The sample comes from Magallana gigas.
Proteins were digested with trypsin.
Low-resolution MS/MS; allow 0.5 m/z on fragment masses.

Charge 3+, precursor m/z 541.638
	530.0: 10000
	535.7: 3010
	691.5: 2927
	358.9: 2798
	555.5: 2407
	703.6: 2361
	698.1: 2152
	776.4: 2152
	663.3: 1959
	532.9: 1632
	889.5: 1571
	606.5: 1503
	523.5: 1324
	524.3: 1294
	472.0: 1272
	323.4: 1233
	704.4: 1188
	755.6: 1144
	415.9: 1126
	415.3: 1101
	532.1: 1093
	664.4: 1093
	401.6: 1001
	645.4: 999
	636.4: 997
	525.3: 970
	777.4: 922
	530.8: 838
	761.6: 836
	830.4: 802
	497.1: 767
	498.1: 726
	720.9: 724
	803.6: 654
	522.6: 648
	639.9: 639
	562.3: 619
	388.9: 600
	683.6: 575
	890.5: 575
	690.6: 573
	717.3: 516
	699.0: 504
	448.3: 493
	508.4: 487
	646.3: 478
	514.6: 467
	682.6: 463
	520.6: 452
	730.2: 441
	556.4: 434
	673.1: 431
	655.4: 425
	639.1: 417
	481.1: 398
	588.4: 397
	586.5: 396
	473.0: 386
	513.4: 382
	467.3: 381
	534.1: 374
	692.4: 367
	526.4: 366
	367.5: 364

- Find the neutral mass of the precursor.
  Multiplying (m/z − 1.00728) by 3 gives a neutral mass of 1621.892 Da.

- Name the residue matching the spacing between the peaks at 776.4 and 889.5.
  Subtraction gives 113.1, which matches the residue mass of leucine or isoleucine (L/I) (113.1).

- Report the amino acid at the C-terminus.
  Lysine (K)

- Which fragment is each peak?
  562.3 (y4) | 776.4 (y6) | 889.5 (y7) | 606.5 (y10^2) | 691.5 (y12^2) | 358.9 (b7-H2O^2) | 415.3 (b8-H2O^2) | 663.3 (y5 or b6) | 535.7 (parent-H2O^3) | 777.4 (y6 13C) | 890.5 (y7 13C)

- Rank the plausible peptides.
  QIGLNHAILTQWTK
Confidence in the match: 0.99

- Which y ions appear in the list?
  y4, y6, y7, y10 and y12.

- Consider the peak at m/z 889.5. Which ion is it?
  At m/z 889.5: y7, corresponding to the last 7 residues (ILTQWTK), charge 1+.